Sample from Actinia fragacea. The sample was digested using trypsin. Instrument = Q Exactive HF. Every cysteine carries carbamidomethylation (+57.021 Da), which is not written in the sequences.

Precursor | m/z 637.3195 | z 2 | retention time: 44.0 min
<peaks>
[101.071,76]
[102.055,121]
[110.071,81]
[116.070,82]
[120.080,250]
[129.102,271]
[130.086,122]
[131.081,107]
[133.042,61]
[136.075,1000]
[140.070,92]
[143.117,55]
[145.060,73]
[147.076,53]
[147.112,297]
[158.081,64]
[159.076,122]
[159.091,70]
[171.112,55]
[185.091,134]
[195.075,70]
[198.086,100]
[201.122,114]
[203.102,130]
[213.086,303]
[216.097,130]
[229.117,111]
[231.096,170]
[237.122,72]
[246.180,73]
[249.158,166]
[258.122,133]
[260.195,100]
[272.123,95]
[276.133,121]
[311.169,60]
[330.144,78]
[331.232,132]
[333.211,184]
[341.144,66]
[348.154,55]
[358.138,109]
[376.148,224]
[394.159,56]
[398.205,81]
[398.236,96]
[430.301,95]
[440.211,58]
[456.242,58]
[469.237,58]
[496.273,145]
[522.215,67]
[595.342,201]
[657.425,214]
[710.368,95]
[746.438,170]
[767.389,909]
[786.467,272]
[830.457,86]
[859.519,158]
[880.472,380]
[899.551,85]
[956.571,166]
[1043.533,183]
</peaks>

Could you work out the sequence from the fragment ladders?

For the precursor at m/z 637.3195 in charge state 2+, the neutral mass is 1272.624 Da.

y ladder (C-terminus first), start = water + proton (19.018):
y1 147.112: +128.094 = K
y2 246.180: +99.068 = V
y3 333.211: +87.031 = S
y4 496.273: +163.062 = Y
y5 595.342: +99.069 = V
y6 710.368: +115.026 = D
y7 767.389: +57.021 = G
y8 880.472: +113.083 = L/I
y9 1043.533: +163.061 = Y
MH+ - last y ion: 230.10 = a gap consistent with E + T, or M + V

Reading from the N-terminal end, the b series starts at a proton (1.007):
b2 231.096: +230.089 = a gap consistent with E + T
b3 394.159: +163.063 = Y

The steps fix <230.089>YLGDVYSVK, where a mass stands for residues that they leave open. L = Leu or Ile.

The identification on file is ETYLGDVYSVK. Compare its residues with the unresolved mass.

ET weighs 230.090, for the gap of 230.089.
Whole peptide: calculated 1272.624 Da, measured 1272.624.

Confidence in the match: secure, 99%
Matched peaks: 102.06 a1 | 129.10 y1-H2O | 130.09 y1-NH3 | 136.08 immonium Y | 143.12 int(LG-CO) | 147.11 y1 | 171.11 int(LG) | 203.10 a2 | 213.09 b2-H2O | 231.10 b2 | 246.18 y2 | 272.12 int(GDV) | 333.21 y3 | 376.15 b3-H2O | 394.16 b3 | 496.27 y4 | 595.34 y5 | 710.37 y6 | 767.39 y7 | 880.47 y8 | 1043.53 y9